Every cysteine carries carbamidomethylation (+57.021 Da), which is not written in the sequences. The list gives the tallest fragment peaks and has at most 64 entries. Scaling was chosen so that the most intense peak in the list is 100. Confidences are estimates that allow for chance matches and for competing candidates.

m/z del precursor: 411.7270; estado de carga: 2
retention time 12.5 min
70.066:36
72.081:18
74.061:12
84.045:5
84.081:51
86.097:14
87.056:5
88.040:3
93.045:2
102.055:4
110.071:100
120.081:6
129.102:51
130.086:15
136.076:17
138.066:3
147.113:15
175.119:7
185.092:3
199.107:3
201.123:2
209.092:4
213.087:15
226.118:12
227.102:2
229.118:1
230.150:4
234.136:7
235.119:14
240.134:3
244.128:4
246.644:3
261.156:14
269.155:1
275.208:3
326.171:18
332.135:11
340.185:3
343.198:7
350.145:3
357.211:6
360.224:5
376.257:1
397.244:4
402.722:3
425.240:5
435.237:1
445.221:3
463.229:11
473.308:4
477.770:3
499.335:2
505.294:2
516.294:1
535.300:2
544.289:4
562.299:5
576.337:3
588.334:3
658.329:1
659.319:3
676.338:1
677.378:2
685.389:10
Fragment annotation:
147.113,y1 +K
261.156,y2 +N
360.224,y3 +V
473.308,y4 +I
588.334,y5 +D
685.389,y6 +P
343.198,y6++
235.119,b2 +HP
350.145,b3 +D
463.229,b4 +I
562.299,b5 +V
676.338,b6 +N
129.102,y1-H2O
130.086,y1-NH3
244.128,y2-NH3
332.135,b3-H2O
445.221,b4-H2O
544.289,b5-H2O
658.329,b6-H2O
659.319,b6-NH3
435.237,a4
402.722,precursor-H2O++
185.092,internal-PD-CO
201.123,internal-DI-CO
213.087,internal-PD
229.118,internal-DI
326.171,internal-PDI
425.240,internal-PDIV
70.066,imm. P
72.081,imm. V
84.081,imm. K-NH3
86.097,imm. L/I
87.056,imm. N
88.040,imm. D
110.071,imm. H
Interpretation: HPDIVNK [secure, 99%]
Modified residues: none | Formula: C36H59N11O11 | Calculated monoisotopic mass: 821.4396 Da | Precursor mass error: -0.1 ppm | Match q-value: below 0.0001 | Protein match: BPHL (MEDL_25246, A0A8S3RQD6) | Protein positions: 178-184 | Taxon: Mytilus edulis | Measured neutral mass: 821.439 Da | Residues whose order the peaks leave open: none

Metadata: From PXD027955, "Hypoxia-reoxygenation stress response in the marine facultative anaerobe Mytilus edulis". Species sampled: Mytilus edulis. Sample conditions: material: digestive gland mitochondria; extract: phosphoprotein enrichment; treatment: hypoxia-reoxygenation (10 min anoxia, 15 min reoxygenation). The digestion used trypsin. Acquired on Q Exactive.